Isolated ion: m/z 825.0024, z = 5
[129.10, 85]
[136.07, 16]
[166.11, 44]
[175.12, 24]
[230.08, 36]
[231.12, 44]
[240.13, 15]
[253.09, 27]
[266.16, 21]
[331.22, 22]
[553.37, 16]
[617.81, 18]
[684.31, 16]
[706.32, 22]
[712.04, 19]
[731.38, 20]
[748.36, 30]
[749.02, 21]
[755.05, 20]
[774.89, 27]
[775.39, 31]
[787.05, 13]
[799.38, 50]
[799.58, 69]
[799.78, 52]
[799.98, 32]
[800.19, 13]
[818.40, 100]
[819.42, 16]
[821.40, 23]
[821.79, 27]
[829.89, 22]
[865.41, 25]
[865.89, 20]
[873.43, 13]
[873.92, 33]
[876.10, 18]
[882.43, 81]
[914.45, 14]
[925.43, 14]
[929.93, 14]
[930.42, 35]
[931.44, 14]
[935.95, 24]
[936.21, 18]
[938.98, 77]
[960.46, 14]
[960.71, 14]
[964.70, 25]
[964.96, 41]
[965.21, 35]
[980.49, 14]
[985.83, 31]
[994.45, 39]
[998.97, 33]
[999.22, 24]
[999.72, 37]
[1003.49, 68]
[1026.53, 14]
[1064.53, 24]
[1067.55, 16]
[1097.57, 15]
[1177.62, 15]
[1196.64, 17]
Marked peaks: 136.07 imm Y, 166.11 y2 2+, 175.12 y1, 253.09 int. HD, 266.16 b2, 331.22 y2, 617.81 y11 2+, 712.04 y19 3+, 731.38 y13 2+, 748.36 b14 2+, 749.02 b20 3+, 755.05 y20 3+, 774.89 y14 2+, 775.39 y14 2+ 13C, 799.38 y36 5+, 799.58 y36 5+ 13C, 799.78 y36 5+ 13C2, 799.98 y36 5+ 13C3, 818.40 y15 2+, 821.40 prec-H2O 5+, 829.89 b15 2+, 865.41 b16 2+, 873.43 y16-H2O 2+, 873.92 y16-NH3 2+, 876.10 y23 3+, 882.43 y16 2+, 914.45 y24 3+, 925.43 b25 3+, 929.93 b17 2+, 938.98 y17 2+, 994.45 b18 2+, 1003.49 y18 2+, 1067.55 y19 2+
Top candidate: KHDSGAADLERVTDYAEEKEIQSSNLETAMSVIGDRR (confidence 90%)
Modifications: none; Chemical formula: C170H278N52O65S; Error: -0.3 ppm; Explained intensity: 59%; Bonds covered: 18 of 36; Protein match: Huntingtin-interacting protein K (HYPK, Q9NX55); Taxon: Homo sapiens

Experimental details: The sample is from Homo sapiens. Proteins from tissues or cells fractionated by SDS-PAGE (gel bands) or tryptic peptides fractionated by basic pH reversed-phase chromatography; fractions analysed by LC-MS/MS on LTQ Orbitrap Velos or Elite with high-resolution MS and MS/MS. Enzyme used for proteolysis: trypsin. Fragmentation | HCD.